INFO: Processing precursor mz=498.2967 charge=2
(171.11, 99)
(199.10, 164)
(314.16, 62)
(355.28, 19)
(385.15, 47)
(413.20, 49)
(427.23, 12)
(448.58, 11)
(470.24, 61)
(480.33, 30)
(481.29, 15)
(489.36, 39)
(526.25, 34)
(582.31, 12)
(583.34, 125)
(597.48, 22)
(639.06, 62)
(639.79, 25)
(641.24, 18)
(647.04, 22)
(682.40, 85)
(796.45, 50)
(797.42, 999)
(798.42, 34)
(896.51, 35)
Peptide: VVDVLDSIK[Label:13C(6)15N(2)], probability 0.99
Error: -0.2 ppm | Explained intensity: 88% | Bond coverage: 6 of 8 | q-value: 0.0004 | From protein: Carbonic anhydrase 2 (CA2, P00918) | Protein positions: 159-167 | Neutral mass: 994.579 Da
Ion assignments:
(171.11, 99) <a2>
(199.10, 164) <b2>
(314.16, 62) <b3>
(355.28, 19) <y3>
(385.15, 47) <a4>
(413.20, 49) <b4>
(427.23, 12) <none>
(448.58, 11) <none>
(470.24, 61) <y4>
(480.33, 30) <none>
(481.29, 15) <none>
(489.36, 39) <prec-H2O++>
(526.25, 34) <b5>
(582.31, 12) <none>
(583.34, 125) <y5>
(597.48, 22) <none>
(639.06, 62) <none>
(639.79, 25) <none>
(641.24, 18) <b6>
(647.04, 22) <none>
(682.40, 85) <y6>
(796.45, 50) <none>
(797.42, 999) <y7>
(798.42, 34) <y7 isotope>
(896.51, 35) <y8>

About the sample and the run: Organism of origin: Homo sapiens. Sample conditions: strain: 293T; material: cell lysate; extract: streptavidin affinity purification. The peptides result from digestion with trypsin. Instrument of acquisition: LTQ Orbitrap Velos. Fragment tolerance: 0.5 m/z.